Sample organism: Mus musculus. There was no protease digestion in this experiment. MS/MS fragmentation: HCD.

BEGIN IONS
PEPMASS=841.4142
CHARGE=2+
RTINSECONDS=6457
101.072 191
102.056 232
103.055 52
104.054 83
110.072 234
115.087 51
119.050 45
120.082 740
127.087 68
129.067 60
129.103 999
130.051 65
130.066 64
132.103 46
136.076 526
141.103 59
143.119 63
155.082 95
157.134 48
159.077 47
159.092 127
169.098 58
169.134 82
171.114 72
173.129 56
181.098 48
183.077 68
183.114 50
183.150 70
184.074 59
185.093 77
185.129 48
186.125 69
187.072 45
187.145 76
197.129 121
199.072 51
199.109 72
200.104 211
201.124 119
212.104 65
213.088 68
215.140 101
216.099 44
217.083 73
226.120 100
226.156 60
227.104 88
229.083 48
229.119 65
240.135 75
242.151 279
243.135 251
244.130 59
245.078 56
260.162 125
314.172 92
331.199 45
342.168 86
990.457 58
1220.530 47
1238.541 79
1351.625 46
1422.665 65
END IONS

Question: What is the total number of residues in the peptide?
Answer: Residues: 14.

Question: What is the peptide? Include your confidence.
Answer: [Acetyl]-GELFRSEEM[Oxidation]TLAQL, very high, 99%

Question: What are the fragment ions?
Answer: y1 132.103, y2 260.162, y3 331.199, b2 229.083, b3 342.168, b8 990.457, b10 1238.541, b11 1351.625, b12 1422.665, y2-H2O 242.151, y2-NH3 243.135, b10-H2O 1220.530, a3 314.172, Q immonium 101.072, E immonium 102.056, M immonium 104.054, F immonium 120.082

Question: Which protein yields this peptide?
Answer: V-type proton ATPase 116 kDa subunit a 1 (Atp6v0a1, Q9Z1G4), residues 2 to 15.

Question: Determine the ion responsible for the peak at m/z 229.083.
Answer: m/z 229.083: b2, the first 2 residues (GE), charge 1+.